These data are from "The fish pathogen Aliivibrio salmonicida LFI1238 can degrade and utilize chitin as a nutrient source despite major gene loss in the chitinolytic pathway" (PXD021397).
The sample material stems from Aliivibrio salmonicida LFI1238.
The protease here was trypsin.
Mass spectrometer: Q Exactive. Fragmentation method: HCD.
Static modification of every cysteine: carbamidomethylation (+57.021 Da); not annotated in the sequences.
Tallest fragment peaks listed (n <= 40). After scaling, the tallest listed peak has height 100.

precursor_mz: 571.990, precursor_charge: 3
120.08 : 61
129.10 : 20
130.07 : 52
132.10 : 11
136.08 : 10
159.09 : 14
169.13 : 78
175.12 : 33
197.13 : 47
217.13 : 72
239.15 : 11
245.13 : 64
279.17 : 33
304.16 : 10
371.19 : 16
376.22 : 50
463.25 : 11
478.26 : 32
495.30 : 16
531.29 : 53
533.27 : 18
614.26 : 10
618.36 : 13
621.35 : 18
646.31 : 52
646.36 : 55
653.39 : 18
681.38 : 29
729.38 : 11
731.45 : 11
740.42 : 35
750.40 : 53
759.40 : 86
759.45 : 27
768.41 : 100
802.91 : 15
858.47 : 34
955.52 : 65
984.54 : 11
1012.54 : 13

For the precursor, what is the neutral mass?
1712.948 Da, found by subtracting 1.00728 from the m/z and multiplying the difference by 3.

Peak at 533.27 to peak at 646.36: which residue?
With a residue mass of 113.08, leucine or isoleucine (L/I) matches the gap of 113.09.

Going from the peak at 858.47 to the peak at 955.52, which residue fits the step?
Here the gap is 97.05, a match for proline (P) with its residue mass of 97.05.

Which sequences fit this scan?
* KFAGELLPVIDNLER [0.99]

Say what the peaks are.
175.12 y1 | 304.16 y2 | 531.29 y4 | 646.31 y5 | 759.40 y6 | 858.47 y7 | 955.52 y8 | 478.26 y8²⁺ | 533.27 b5 | 646.36 b6 | 618.36 a6 | 371.19 int AGEL | 120.08 imm(F)

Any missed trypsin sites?
No cut occurred after K1, so the count is 1.

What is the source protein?
Protein GrpE (grpE, B6EKA3), residues 90 to 104.